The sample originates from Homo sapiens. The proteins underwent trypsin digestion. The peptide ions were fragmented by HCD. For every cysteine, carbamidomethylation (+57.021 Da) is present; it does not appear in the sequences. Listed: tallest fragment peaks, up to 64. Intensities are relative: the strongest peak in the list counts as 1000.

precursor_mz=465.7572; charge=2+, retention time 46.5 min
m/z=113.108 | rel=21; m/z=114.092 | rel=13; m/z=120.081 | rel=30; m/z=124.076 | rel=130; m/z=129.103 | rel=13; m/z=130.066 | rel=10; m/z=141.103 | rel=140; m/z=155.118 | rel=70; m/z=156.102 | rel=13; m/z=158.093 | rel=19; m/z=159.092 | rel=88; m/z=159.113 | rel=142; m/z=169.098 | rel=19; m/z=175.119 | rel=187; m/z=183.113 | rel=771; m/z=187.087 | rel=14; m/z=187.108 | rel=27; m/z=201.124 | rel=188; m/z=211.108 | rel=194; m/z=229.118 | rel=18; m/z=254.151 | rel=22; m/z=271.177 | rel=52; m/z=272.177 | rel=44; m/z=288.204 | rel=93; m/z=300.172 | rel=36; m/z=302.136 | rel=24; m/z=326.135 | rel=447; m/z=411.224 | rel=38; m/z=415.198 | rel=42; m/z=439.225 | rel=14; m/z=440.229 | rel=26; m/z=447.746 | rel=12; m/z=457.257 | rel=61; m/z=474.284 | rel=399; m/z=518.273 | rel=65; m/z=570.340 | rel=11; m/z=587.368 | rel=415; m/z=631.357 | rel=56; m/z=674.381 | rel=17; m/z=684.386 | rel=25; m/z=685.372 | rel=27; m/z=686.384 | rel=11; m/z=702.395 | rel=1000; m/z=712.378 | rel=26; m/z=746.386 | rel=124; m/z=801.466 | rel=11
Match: (+42.01)-SVDIWLR (confident)
Formula: C43H67N11O12; Error: +3.0 ppm; Matched intensity: 65%; Bonds covered: 6 of 6; Source protein: Poliovirus receptor (PVR, P15151); Organism: Homo sapiens; Neutral mass: 929.500 Da
Fragment annotation: y5 702.395; b3-H2O 326.135; y4 587.368; y3 474.284; b2-H2O 211.108; a2 201.124; y1 175.119; y2 288.204; immonium W 159.092; y3-NH3 457.257; y2-NH3 271.177; int(IW-CO) 272.177; int(DIW) 415.198; int(IW) 300.172; y5-NH3 685.372; y5-H2O 684.386; y1-NH3 158.093; b2 229.118; y6 801.466; y4-NH3 570.340